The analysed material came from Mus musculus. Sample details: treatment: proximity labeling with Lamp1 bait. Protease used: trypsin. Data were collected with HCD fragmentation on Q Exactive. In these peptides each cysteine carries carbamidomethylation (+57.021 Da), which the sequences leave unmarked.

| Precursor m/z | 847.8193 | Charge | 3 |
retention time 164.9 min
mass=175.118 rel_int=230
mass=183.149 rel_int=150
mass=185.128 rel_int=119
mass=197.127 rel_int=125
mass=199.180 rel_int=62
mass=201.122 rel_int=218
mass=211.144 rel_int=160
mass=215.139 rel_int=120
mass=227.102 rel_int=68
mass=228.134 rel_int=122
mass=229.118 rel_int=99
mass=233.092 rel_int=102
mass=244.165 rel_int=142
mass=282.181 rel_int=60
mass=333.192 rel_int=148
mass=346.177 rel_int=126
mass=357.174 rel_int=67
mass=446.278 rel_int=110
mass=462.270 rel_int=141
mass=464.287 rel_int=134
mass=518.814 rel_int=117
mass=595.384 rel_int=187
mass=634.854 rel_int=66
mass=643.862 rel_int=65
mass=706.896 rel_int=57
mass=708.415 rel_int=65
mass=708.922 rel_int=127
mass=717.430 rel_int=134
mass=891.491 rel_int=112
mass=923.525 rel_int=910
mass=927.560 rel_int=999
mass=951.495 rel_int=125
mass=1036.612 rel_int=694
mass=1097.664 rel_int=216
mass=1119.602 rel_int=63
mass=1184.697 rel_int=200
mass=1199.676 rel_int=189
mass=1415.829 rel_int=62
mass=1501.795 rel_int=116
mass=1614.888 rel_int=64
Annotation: 333.192 -> y2, 446.278 -> y3, 717.430 -> y6, 927.560 -> y8, 464.287 -> y8^2+, 1097.664 -> y10, 1184.697 -> y11, 923.525 -> b9, 462.270 -> b9^2+, 1036.612 -> b10, 518.814 -> b10^2+, 1199.676 -> b11, 643.862 -> b12^2+, 1501.795 -> b15, 1614.888 -> b16, 634.854 -> b12-H2O^2+, 183.149 -> LP-CO internal, 185.128 -> LA internal, 197.127 -> PV internal, 201.122 -> SL internal, 211.144 -> LP internal, 282.181 -> PLA internal, 595.384 -> PLASLL internal
Proposed sequence: AASVRPVLEIYSASGLPLASLLWK
Certainty: 0.90
Modifications: none; Formula: C119H193N29O32; Theoretical neutral mass: 2540.4366 Da; Intensity explained: 75%; Bonds covered: 11 of 23; Taxon: Mus musculus; Precursor neutral mass: 2540.436 Da